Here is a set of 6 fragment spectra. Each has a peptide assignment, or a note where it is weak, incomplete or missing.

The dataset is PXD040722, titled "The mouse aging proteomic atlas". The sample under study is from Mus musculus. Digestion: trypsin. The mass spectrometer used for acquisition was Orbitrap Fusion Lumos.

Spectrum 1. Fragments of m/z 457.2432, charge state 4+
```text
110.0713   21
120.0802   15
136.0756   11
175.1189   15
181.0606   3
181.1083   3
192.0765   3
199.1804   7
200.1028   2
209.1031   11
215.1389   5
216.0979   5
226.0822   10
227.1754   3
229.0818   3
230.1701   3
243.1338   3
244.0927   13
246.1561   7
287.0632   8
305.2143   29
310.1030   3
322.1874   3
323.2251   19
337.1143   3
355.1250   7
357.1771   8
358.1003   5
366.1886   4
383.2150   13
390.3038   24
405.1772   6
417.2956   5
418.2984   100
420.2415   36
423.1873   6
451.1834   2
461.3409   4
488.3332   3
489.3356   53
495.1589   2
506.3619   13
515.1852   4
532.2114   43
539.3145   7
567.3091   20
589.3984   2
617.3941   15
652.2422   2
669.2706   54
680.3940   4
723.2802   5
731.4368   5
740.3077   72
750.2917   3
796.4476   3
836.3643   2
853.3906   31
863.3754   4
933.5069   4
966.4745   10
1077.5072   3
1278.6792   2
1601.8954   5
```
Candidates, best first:
1. [+304.2071]-LAQNELIAHC[+45.9877]HAR | 90%
Fragment matches: 110.0713 imm(H); 175.1189 y1; 181.1083 int(AH-CO); 199.1804 int(LI-CO); 200.1028 int(AQ); 209.1031 int(AH); 215.1389 int(EL-CO); 216.0979 int(NE-CO); 226.0822 int(NE-H2O); 227.1754 int(LI); 243.1338 int(EL); 244.0927 int(NE); 246.1561 y2; 287.0632 int(HC[+45.9877]); 305.2143 whole tag; 322.1874 int(IAH); 357.1771 int(NEL); 358.1003 int(AHC[+45.9877]); 366.1886 y3-NH3; 383.2150 y3; 390.3038 a1; 418.2984 b1; 461.3409 a2; 489.3356 b2; 495.1589 int(AHC[+45.9877]H); 515.1852 y4-NH3; 532.2114 y4; 589.3984 a3; 617.3941 b3; 652.2422 y5-NH3; 669.2706 y5; 723.2802 y6-NH3; 731.4368 b4; 740.3077 y6; 836.3643 y7-NH3; 853.3906 y7; 966.4745 y8; 1077.5072 y9-H2O

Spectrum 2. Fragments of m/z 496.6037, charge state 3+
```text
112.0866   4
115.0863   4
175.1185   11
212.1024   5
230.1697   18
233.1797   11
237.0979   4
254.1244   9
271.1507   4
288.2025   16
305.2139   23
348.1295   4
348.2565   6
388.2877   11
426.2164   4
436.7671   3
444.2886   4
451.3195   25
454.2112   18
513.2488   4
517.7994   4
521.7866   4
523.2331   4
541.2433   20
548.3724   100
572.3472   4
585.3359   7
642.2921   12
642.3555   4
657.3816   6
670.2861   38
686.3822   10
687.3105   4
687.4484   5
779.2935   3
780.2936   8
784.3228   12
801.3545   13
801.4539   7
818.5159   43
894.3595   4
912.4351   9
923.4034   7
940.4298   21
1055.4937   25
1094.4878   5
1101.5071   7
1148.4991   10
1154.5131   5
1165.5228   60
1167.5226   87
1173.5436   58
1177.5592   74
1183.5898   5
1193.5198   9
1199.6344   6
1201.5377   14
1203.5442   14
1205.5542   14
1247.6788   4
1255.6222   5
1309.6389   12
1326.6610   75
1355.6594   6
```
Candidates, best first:
1. [+304.2071]-C[+45.9877]SENRPK[+304.2071] | 90%
Fragment matches: 112.0866 imm(R-NH3); 305.2139 whole tag; 426.2164 a1; 451.3195 y1; 454.2112 b1; 513.2488 a2; 517.7994 y6²⁺; 523.2331 b2-H2O; 541.2433 b2; 548.3724 y2; 642.2921 a3; 670.2861 b3; 687.4484 y3-NH3; 784.3228 b4; 818.5159 y4; 912.4351 a5; 923.4034 b5-NH3; 940.4298 b5

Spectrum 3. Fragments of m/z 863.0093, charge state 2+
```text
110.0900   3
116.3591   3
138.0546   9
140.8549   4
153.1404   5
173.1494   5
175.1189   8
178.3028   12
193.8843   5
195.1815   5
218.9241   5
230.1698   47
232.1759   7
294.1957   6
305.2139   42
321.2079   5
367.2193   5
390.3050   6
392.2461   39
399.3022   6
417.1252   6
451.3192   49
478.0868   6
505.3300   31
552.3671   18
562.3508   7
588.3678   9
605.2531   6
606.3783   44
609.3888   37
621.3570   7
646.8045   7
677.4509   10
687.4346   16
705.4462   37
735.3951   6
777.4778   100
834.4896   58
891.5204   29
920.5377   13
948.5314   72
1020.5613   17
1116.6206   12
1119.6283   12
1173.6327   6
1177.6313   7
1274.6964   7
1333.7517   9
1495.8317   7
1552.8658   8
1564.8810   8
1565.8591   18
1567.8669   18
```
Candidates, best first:
1. [TMTpro]-SLTVENPAGTK[TMTpro] | 99%
Fragment matches: 305.2139 whole tag; 392.2461 b1; 451.3192 y1; 505.3300 b2; 552.3671 y2; 588.3678 b3-H2O; 606.3783 b3; 609.3888 y3; 677.4509 a4; 687.4346 b4-H2O; 705.4462 b4; 777.4778 y5; 834.4896 b5; 891.5204 y6; 920.5377 a6; 948.5314 b6; 1020.5613 y7; 1116.6206 b8; 1119.6283 y8; 1173.6327 b9; 1274.6964 b10; 1333.7517 y10

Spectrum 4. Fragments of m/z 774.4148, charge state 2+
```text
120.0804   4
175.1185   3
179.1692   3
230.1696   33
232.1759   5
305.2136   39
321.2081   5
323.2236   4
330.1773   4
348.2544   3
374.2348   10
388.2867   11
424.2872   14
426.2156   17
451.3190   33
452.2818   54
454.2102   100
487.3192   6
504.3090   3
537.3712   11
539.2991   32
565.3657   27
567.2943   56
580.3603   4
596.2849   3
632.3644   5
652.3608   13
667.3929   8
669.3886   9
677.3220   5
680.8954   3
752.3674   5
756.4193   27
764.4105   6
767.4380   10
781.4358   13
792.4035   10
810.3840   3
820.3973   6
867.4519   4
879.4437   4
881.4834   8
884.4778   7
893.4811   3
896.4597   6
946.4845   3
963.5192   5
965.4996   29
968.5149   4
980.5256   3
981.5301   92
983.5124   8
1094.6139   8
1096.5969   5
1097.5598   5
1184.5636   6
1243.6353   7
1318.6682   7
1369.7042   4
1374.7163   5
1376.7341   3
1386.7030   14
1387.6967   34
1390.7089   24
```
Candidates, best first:
1. [+304.2071]-C[+45.9877]IPQSW[+31.9898]K[+304.2071] | 40%
Fragment matches: 305.2136 whole tag; 426.2156 a1; 451.3190 y1; 454.2102 b1; 539.2991 a2; 567.2943 b2; 652.3608 y2-NH3; 669.3886 y2; 756.4193 y3; 764.4105 a4; 792.4035 b4; 867.4519 y4-NH3; 879.4437 b5; 884.4778 y4; 963.5192 y5-H2O; 981.5301 y5; 1094.6139 y6

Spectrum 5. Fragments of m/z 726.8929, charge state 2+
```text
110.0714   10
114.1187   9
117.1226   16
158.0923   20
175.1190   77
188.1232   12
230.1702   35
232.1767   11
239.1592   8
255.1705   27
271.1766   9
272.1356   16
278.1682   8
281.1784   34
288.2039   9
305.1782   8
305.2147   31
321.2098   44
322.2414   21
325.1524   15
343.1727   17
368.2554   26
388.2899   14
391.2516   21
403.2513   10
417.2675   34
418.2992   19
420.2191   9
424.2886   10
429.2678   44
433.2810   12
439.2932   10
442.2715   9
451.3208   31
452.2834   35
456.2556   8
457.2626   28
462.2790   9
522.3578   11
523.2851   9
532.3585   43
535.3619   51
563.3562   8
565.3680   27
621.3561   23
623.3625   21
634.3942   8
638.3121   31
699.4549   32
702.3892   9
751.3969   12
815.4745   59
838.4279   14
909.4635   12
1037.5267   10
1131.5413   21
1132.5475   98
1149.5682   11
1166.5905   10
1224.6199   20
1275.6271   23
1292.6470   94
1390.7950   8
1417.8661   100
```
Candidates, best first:
1. [TMTpro]-W[Dioxidation]DLSAQQIR | 90%
Fragment matches: 158.0923 y1-NH3; 175.1190 y1; 271.1766 y2-NH3; 288.2039 y2; 305.2147 whole tag; 523.2851 b1; 638.3121 b2; 702.3892 y6; 751.3969 b3; 815.4745 y7; 838.4279 b4; 909.4635 b5; 1037.5267 b6

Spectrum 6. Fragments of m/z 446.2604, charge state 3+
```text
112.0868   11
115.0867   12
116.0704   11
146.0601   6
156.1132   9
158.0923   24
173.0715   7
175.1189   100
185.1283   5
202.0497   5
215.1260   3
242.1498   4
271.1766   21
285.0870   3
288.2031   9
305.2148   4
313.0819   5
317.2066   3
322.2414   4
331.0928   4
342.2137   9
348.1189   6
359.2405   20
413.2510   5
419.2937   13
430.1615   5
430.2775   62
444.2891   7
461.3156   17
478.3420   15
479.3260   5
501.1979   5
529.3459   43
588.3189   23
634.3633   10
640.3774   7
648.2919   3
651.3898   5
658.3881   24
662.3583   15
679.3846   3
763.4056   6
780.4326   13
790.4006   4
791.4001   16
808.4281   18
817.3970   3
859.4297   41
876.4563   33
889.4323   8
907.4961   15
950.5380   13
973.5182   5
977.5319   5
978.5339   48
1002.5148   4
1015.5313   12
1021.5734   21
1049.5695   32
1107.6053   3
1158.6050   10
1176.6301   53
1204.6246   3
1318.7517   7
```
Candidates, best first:
1. [TMTpro]-RW[Dioxidation]EVAALR | 90%
Fragment matches: 112.0868 imm(R-NH3); 158.0923 y1-NH3; 175.1189 y1; 185.1283 int(AL); 242.1498 int(VAA); 271.1766 y2-NH3; 288.2031 y2; 305.2148 whole tag; 342.2137 y3-NH3; 348.1189 int(W[Dioxidation]E); 359.2405 y3; 413.2510 y4-NH3; 430.2775 y4; 461.3156 b1; 529.3459 y5; 640.3774 y6-H2O; 651.3898 a2; 658.3881 y6; 662.3583 b2-NH3; 679.3846 b2; 780.4326 a3; 791.4001 b3-NH3; 808.4281 b3; 859.4297 y7-NH3; 876.4563 y7; 907.4961 b4; 950.5380 a5; 978.5339 b5; 1021.5734 a6; 1049.5695 b6